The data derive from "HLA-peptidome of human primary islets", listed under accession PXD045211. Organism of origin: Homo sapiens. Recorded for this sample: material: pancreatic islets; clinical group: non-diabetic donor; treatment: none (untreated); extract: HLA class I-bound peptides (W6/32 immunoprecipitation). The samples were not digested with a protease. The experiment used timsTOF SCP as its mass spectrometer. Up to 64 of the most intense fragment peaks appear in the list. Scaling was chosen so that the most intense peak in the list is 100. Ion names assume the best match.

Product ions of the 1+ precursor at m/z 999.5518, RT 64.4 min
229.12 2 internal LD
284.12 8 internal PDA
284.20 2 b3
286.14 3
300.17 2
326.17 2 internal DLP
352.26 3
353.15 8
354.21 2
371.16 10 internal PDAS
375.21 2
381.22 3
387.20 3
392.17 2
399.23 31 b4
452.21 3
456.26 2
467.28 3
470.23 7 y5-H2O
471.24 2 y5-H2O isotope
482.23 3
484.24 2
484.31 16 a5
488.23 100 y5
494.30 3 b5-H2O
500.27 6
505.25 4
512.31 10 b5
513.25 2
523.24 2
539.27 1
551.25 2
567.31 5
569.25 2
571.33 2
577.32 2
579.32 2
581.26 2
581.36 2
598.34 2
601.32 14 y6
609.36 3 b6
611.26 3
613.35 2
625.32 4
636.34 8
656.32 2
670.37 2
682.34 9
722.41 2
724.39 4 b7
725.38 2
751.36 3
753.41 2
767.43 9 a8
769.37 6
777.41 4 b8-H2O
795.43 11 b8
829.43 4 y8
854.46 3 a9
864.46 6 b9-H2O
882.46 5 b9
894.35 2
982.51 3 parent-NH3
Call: GLLDLPDASV, 99%
Elemental formula: C44H74N10O16 | Matched intensity: 68% | Bond coverage: 8 of 9 | Observed mass: 998.545 Da | Order not shown by the fragments: G1-L2